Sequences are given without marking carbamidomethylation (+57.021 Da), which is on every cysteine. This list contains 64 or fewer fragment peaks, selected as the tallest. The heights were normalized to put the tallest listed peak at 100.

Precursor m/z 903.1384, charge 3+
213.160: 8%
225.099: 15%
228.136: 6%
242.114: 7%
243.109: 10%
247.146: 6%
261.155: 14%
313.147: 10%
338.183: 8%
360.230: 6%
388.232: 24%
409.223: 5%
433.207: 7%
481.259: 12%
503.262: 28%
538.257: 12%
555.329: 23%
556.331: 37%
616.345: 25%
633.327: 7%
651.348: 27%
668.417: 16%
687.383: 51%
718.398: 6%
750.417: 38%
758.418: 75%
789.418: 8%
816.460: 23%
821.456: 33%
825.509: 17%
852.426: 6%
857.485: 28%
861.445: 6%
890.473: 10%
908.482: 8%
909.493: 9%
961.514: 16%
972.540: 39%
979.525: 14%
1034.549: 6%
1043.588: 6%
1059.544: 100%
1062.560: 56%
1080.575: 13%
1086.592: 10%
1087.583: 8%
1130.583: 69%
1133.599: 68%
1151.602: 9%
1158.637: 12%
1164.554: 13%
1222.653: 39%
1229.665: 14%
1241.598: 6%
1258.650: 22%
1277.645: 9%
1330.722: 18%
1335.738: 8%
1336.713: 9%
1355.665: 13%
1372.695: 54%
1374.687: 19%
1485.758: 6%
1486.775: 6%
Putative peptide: SHLAELVASATAAINQASDVAALDNVR
Posterior probability: 99%
Modified residues: none; Mass error: -0.1 ppm; Explained intensity: 73%; Bonds covered: 22 of 26; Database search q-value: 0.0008; From protein: Phenylalanine--tRNA ligase alpha subunit (pheS, A0AA42QZR0); Position in protein: 2-28; Stretches of unproven order: S1-H2, S18-D19, N25-R27
Annotation:
- 213.160: int(LV)
- 225.099: b2
- 228.136: int(IN)
- 243.109: int(NQ)
- 338.183: b3
- 388.232: y3
- 409.223: b4
- 481.259: b10-18^2
- 503.262: y4
- 538.257: b5
- 616.345: y5
- 633.327: b6-18
- 651.348: b6
- 687.383: y6
- 750.417: b7
- 758.418: y7
- 789.418: b16^2
- 821.456: b8
- 857.485: y8
- 890.473: b9-18
- 908.482: b9
- 909.493: b9 isotope
- 961.514: b10-18
- 979.525: b10
- 1059.544: y10
- 1062.560: b11-18
- 1080.575: b11
- 1130.583: y11
- 1133.599: b12-18
- 1151.602: b12
- 1222.653: b13
- 1241.598: y12-17
- 1258.650: y12
- 1335.738: b14
- 1355.665: y13-17
- 1372.695: y13
- 1485.758: y14

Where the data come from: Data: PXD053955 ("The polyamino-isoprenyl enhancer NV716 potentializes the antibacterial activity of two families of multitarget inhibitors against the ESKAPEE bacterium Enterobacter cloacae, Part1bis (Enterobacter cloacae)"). The origin of the sample is Enterobacter cloacae. Protease for the digest: trypsin. The mass spectrometer was Q Exactive Plus. Fragment m/z values are singly charged equivalents where a charge could be assigned, and as recorded otherwise.